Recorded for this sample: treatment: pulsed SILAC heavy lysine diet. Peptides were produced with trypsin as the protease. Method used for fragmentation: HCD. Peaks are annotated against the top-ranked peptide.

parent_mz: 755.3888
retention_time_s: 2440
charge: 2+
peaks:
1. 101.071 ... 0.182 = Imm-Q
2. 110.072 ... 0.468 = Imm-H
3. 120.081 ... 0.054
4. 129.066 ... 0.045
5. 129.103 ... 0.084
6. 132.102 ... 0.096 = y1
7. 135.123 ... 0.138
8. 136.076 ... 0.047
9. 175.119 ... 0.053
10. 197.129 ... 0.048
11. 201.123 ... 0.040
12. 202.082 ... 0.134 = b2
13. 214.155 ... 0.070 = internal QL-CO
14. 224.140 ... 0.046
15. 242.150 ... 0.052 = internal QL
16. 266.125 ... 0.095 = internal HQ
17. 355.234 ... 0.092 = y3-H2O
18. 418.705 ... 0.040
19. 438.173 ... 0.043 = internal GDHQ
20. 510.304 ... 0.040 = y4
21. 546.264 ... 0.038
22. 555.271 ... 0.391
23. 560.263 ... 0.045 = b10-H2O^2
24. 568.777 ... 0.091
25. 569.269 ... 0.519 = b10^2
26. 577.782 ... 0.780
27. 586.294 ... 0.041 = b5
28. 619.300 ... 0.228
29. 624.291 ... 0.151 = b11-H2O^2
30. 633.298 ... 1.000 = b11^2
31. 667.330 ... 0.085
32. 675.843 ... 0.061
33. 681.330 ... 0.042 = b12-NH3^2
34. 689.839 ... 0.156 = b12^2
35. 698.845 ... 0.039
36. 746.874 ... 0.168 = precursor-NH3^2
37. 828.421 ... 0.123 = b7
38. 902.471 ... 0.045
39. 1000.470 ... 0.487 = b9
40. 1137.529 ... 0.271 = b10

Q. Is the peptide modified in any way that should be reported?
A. No, nothing to report.

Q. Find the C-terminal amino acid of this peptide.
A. Leucine or isoleucine, i.e. L/I.

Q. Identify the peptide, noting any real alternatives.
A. SNIDRLEGDHQLL
Match confidence: 99%

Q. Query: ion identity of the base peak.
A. The peak at m/z 633.298 comes from b11^2, that is, the first 11 residues (SNIDRLEGDHQ), charge 2+.